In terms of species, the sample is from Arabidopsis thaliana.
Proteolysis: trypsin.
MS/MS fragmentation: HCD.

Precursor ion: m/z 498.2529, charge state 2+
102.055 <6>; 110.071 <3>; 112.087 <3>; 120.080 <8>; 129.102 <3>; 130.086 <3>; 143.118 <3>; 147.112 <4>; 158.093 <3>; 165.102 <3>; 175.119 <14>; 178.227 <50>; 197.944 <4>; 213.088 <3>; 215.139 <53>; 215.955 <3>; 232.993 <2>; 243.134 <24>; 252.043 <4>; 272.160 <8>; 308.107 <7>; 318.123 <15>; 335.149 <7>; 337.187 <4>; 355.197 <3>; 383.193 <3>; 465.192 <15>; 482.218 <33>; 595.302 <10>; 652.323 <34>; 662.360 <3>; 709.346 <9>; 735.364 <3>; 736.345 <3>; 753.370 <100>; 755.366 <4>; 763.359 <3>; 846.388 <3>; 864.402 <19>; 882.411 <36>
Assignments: 175.119 is y1 | 335.149 is y2 | 482.218 is y3 | 595.302 is y4 | 652.323 is y5 | 753.370 is y6 | 882.411 is y7 | 243.134 is b2 | 158.093 is y1-NH3 | 318.123 is y2-NH3 | 465.192 is y3-NH3 | 735.364 is y6-H2O | 736.345 is y6-NH3 | 864.402 is y7-H2O | 383.193 is b4-H2O | 215.139 is a2 | 272.160 is TGI internal | 308.107 is FC[Carbamidomethyl] internal | 102.055 is imm E | 112.087 is imm R-NH3 | 120.080 is imm F
Assignment: IETGIFC[Carbamidomethyl]R
Confidence: 99%
PTMs: carbamidomethylation on C7 | Chemical formula: C43H70N12O13S | Calculated mass: 994.4906 Da | Error: +0.6 ppm | Share of listed intensity explained: 78% | Bond coverage: 7 of 7 | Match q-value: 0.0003 | Residues the ladder does not order: none